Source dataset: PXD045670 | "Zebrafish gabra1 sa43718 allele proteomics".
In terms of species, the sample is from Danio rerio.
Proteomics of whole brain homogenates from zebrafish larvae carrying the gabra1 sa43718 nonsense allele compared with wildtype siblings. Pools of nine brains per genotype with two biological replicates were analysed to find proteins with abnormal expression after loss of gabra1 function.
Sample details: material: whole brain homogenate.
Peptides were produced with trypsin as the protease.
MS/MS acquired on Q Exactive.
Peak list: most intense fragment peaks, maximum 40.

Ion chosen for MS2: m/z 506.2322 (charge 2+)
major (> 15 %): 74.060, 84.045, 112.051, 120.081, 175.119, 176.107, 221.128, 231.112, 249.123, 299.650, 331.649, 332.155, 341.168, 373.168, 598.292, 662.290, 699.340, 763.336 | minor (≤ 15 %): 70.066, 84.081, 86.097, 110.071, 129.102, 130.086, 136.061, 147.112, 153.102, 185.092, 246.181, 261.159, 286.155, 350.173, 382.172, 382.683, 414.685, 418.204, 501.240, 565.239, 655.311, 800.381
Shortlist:
* FTTPM[+15.9949]QDR, probability 99%
PTMs: oxidation on M5; Monoisotopic mass: 1010.4491 Da; Explained intensity: 77%; Bonds covered: 5 of 7; Residues whose order the peaks leave open: F1-T2, Q6-D7
Labelled peaks:
70.066,P immonium
74.060,T immonium
84.045,Q-NH3 immonium
120.081,F immonium
175.119,y1
221.128,a2
231.112,b2-H2O
249.123,b2
299.650,y5-CH4SO²⁺
331.649,y5²⁺
332.155,b3-H2O
350.173,b3
373.168,y6-H2O²⁺
382.172,y6²⁺
418.204,y3
501.240,y4-CH4SO
565.239,y4
598.292,y5-CH4SO
662.290,y5
699.340,y6-CH4SO
763.336,y6